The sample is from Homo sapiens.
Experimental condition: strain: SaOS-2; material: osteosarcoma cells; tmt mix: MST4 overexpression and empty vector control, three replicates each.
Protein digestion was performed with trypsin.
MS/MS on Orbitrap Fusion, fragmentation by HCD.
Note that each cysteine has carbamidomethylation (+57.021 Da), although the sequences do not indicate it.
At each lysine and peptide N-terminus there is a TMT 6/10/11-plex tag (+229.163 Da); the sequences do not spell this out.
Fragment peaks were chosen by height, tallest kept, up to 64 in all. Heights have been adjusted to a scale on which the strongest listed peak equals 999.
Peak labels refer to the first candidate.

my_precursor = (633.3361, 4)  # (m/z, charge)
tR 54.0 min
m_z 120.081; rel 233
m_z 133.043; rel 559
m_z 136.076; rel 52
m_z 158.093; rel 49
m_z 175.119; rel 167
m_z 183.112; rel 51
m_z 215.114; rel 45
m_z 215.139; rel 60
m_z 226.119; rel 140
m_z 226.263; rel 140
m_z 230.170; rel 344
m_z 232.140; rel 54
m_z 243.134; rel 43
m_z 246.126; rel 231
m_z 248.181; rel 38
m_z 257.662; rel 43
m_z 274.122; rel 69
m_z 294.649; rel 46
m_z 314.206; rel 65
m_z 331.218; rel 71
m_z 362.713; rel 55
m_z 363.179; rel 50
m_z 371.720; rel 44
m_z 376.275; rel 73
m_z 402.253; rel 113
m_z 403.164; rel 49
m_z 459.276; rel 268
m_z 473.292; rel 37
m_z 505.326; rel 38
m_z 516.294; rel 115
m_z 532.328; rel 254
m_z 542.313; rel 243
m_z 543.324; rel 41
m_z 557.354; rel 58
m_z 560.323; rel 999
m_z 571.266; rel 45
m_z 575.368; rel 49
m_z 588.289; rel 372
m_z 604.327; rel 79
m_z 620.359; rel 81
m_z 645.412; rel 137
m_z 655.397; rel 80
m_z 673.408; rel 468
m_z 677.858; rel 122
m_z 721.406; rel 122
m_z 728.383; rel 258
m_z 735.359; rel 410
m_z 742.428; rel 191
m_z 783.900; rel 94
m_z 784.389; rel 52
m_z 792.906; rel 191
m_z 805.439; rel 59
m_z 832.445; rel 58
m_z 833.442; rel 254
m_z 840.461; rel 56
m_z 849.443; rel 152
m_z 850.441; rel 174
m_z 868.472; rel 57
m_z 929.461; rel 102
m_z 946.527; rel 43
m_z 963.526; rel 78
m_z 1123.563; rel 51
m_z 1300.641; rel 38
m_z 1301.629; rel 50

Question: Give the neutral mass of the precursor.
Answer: 2529.315 Da = 4 × (m/z − 1.00728).

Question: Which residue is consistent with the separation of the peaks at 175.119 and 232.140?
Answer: Difference 57.021, in line with glycine (G) (residue mass 57.021).

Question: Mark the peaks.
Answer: 175.119 is y1 +R, 232.140 is y2 +G, 363.179 is y3 +M, 246.126 is y4(2+) +Q, 588.289 is y5 +P, 294.649 is y5(2+), 735.359 is y6 +F, 604.327 is y8(2+) +KD, 677.858 is y9(2+) +F, 728.383 is y10(2+) +T, 792.906 is y11(2+) +E, 849.443 is y12(2+) +L, 929.461 is y13(2+) +C, 331.218 is b1 +T, 402.253 is b2 +A, 459.276 is b3 +G, 560.323 is b4 +T, 673.408 is b5 +I, 833.442 is b6 +C, 946.527 is b7 +L, 158.093 is y1-17, 215.114 is y2-17, 571.266 is y5-17, 783.900 is y11-18(2+), 784.389 is y11-17(2+), 542.313 is b4-18, 655.397 is b5-18, 532.328 is a4, 645.412 is a5, 805.439 is a6, 215.139 is internal TI, 226.119 is internal PQ, 243.134 is internal LE, 274.122 is internal IC, 403.164 is internal CLE, 473.292 is internal KD, 620.359 is internal FKD, 721.406 is internal TFKD, 120.081 is imm. F, 133.043 is imm. C(cam), 230.170 is tag ion

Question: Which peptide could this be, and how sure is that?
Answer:
- TAGTICLETFKDFPQMGR: 99%

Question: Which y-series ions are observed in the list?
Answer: y1, y2, y3, y4, y5, y6, y8, y9, y10, y11, y12 and y13.

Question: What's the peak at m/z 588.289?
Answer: m/z 588.289 is y5: the last 5 residues (PQMGR), charge 1+.

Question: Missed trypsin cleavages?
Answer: 1 skipped, after K11.

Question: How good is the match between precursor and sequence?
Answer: The m/z should be 633.3354 in theory, so the error is +1.1 ppm.